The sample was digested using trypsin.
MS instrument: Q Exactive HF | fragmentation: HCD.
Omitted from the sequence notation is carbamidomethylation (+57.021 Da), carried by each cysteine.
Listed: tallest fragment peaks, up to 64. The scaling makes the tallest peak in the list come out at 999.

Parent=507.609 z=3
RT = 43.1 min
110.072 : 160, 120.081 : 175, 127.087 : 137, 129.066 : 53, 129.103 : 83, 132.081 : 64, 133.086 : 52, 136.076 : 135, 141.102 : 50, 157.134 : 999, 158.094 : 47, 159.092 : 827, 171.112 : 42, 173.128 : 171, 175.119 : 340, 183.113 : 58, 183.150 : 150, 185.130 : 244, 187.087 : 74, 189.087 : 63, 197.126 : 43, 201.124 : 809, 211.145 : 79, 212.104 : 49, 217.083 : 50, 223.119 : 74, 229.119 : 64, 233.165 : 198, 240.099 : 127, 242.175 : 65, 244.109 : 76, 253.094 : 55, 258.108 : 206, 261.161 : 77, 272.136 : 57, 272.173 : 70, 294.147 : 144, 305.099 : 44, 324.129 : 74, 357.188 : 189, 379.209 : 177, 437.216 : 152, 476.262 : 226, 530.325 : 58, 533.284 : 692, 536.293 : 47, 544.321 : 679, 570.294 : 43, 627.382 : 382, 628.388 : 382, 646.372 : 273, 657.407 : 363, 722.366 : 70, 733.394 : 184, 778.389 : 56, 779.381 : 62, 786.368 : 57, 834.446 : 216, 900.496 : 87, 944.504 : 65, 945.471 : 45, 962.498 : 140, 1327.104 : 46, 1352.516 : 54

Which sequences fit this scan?
* AISSTVQTSLGPFGR (confident, 99%)

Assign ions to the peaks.
m/z 175.119: y1
m/z 379.209: y3
m/z 476.262: y4
m/z 533.284: y5
m/z 646.372: y6
m/z 733.394: y7
m/z 834.446: y8
m/z 962.498: y9
m/z 185.130: b2
m/z 158.094: y1-NH3
m/z 944.504: y9-H2O
m/z 945.471: y9-NH3
m/z 157.134: a2
m/z 120.081: imm(F)

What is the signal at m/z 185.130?
m/z 185.130 is due to b2, that is, the first 2 residues (AI), charge 1+.